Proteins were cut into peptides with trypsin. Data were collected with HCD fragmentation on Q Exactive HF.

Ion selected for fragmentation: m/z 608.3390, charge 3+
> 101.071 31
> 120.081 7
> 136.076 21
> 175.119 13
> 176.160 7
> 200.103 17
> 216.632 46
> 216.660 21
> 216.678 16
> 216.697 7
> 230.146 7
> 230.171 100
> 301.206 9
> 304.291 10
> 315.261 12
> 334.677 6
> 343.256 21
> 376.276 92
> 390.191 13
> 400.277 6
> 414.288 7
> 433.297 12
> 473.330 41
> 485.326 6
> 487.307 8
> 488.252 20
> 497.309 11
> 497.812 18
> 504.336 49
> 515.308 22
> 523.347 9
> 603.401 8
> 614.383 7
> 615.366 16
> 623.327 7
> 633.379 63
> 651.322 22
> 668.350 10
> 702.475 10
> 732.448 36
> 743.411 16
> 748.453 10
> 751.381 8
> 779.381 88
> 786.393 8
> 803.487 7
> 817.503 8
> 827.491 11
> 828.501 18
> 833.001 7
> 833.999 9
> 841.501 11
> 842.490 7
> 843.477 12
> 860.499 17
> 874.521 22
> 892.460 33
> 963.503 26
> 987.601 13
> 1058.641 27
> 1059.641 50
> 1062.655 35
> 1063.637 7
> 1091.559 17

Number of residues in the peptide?
11 residues in total.

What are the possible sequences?
[+229.1629]-EEYQLAQVEQK[+229.1629] - near certain

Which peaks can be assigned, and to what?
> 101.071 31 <imm. Q>
> 120.081 7 <unknown>
> 136.076 21 <imm. Y>
> 175.119 13 <unknown>
> 176.160 7 <unknown>
> 200.103 17 <AQ internal>
> 216.632 46 <unknown>
> 216.660 21 <unknown>
> 216.678 16 <unknown>
> 216.697 7 <unknown>
> 230.146 7 <unknown>
> 230.171 100 <cleaved tag>
> 301.206 9 <unknown>
> 304.291 10 <unknown>
> 315.261 12 <unknown>
> 334.677 6 <unknown>
> 343.256 21 <unknown>
> 376.276 92 <y1>
> 390.191 13 <unknown>
> 400.277 6 <unknown>
> 414.288 7 <unknown>
> 433.297 12 <unknown>
> 473.330 41 <unknown>
> 485.326 6 <unknown>
> 487.307 8 <y2-NH3>
> 488.252 20 <b2>
> 497.309 11 <unknown>
> 497.812 18 <unknown>
> 504.336 49 <y2>
> 515.308 22 <unknown>
> 523.347 9 <unknown>
> 603.401 8 <unknown>
> 614.383 7 <unknown>
> 615.366 16 <y3-H2O>
> 623.327 7 <a3>
> 633.379 63 <y3>
> 651.322 22 <b3>
> 668.350 10 <unknown>
> 702.475 10 <unknown>
> 732.448 36 <y4>
> 743.411 16 <unknown>
> 748.453 10 <unknown>
> 751.381 8 <a4>
> 779.381 88 <b4>
> 786.393 8 <unknown>
> 803.487 7 <unknown>
> 817.503 8 <unknown>
> 827.491 11 <unknown>
> 828.501 18 <unknown>
> 833.001 7 <unknown>
> 833.999 9 <unknown>
> 841.501 11 <unknown>
> 842.490 7 <y5-H2O>
> 843.477 12 <y5-NH3>
> 860.499 17 <y5>
> 874.521 22 <unknown>
> 892.460 33 <b5>
> 963.503 26 <b6>
> 987.601 13 <unknown>
> 1058.641 27 <unknown>
> 1059.641 50 <unknown>
> 1062.655 35 <unknown>
> 1063.637 7 <unknown>
> 1091.559 17 <b7>

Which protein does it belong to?
Nucleolar RNA helicase 2 (Ddx21, Q3B8Q1), residues 541 to 551; number of other genes with the same peptide: 1.